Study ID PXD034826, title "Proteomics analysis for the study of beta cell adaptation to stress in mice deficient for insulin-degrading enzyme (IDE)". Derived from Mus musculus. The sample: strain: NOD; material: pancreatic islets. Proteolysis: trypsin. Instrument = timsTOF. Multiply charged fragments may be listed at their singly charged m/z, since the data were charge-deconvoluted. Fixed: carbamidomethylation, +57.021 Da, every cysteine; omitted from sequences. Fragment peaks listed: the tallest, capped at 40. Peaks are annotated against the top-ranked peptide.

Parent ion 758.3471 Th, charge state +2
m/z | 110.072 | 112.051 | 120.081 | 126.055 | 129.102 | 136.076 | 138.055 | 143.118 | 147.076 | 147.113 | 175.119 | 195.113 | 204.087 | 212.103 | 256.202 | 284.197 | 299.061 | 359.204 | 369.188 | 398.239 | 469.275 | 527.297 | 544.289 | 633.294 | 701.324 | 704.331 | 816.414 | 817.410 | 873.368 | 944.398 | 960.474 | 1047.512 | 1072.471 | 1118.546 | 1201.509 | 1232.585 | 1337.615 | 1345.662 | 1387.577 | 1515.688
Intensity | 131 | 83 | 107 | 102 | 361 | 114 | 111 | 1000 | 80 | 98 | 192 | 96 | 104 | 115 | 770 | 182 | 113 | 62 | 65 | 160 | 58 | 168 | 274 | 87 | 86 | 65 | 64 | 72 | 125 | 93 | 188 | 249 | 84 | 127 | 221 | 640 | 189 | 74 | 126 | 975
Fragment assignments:
175.119	y1 +R
701.324	y5
873.368	y7 +GD
944.398	y8 +A
1072.471	y9 +Q
1201.509	y10 +E
1387.577	y11 +W
1515.688	parent
136.076	imm Y
Proposed sequence: KWEQAGDAEYYR [90%]
Modifications: none
Precursor error: +0.4 ppm
Matched intensity: 25%
Cleavages seen: 7 of 11
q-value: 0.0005
Order not shown by the fragments: G6-D7, A8-Y11